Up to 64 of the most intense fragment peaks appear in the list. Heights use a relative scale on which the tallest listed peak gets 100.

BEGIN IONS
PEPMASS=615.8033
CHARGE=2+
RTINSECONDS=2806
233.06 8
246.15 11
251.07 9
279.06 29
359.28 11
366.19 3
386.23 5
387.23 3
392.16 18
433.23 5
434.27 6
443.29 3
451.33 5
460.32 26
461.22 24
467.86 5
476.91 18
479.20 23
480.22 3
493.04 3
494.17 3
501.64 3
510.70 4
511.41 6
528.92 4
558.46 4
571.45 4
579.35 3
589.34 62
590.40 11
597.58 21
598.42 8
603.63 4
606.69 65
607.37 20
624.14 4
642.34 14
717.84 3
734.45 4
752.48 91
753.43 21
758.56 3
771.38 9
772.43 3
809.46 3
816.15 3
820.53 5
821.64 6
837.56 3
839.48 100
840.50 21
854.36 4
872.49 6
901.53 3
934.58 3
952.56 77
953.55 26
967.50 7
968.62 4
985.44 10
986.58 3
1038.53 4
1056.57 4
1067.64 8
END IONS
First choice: YDLSYETLAR
Confidence: very strong, 99%
Lower-ranked matches: none close
PTMs: none; Calculated mass: 1229.5928 Da; Error: -0.6 ppm; Bond coverage: 9 of 9; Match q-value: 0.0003; Neutral mass: 1229.592 Da
Fragment annotation:
246.15 → y2
251.07 → a2
279.06 → b2
359.28 → y3
392.16 → b3
443.29 → y4-NH3
451.33 → a4
460.32 → y4
476.91 → y8²⁺
479.20 → b4
480.22 → b4 13C
571.45 → y5-H2O
589.34 → y5
590.40 → y5 13C
606.69 → precursor-H2O²⁺
642.34 → b5
734.45 → y6-H2O
752.48 → y6
753.43 → y6 13C
771.38 → b6
772.43 → b6 13C
839.48 → y7
840.50 → y7 13C
854.36 → b7-H2O
872.49 → b7
934.58 → y8-H2O
952.56 → y8
953.55 → y8 13C
967.50 → b8-H2O
968.62 → b8-H2O 13C
985.44 → b8
986.58 → b8 13C
1038.53 → b9-H2O
1056.57 → b9
1067.64 → y9

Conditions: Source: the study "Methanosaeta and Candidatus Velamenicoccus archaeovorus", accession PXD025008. Sample details: run type: fraction series; organism: Methanosaeta and Candidatus Velamenicoccus archaeovorus (enrichment culture); material: cells; medium: methanogenic medium with limonene as carbon source; fraction: gel slice 10. Digested with trypsin. Instrument = LTQ Orbitrap Velos; fragmentation = CID. Fragments were measured at unit resolution, so match them within 0.5 m/z.